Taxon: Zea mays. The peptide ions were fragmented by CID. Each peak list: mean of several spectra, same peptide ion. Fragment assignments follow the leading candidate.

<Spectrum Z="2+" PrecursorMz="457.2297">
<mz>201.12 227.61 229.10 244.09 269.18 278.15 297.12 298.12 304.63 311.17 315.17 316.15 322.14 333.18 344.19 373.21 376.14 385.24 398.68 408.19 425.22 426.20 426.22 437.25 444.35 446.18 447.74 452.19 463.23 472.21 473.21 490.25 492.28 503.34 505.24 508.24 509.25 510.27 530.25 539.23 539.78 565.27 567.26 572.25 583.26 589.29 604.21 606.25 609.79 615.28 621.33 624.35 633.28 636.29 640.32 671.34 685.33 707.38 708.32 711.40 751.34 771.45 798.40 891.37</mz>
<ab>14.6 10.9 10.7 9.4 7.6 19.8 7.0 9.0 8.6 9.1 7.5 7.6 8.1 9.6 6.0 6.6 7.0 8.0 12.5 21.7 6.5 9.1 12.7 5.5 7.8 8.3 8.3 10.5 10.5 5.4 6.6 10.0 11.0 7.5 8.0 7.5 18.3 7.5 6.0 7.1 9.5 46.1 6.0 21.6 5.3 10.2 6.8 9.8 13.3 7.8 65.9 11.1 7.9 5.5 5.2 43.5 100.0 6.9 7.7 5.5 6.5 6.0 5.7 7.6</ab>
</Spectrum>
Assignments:
278.15 → y2 +MK
425.22 → y3 +F
572.25 → y4 +M[Oxidation]
685.33 → y5 +L
798.40 → y6 +I
636.29 → b5
408.19 → y3-NH3
508.24 → y4-CH4SO
621.33 → y5-CH4SO
201.12 → a2
539.23 → int. LM[Oxidation]FM
Candidate: DILM[Oxidation]FMK
How sure: confident, 99%
PTMs: oxidation on M4 | Formula: C41H68N8O11S2 | Monoisotopic mass: 912.4449 Da | Share of listed intensity explained: 35% | Backbone bonds with an ion: 5 of 6 | Residues the ladder does not order: M6-K7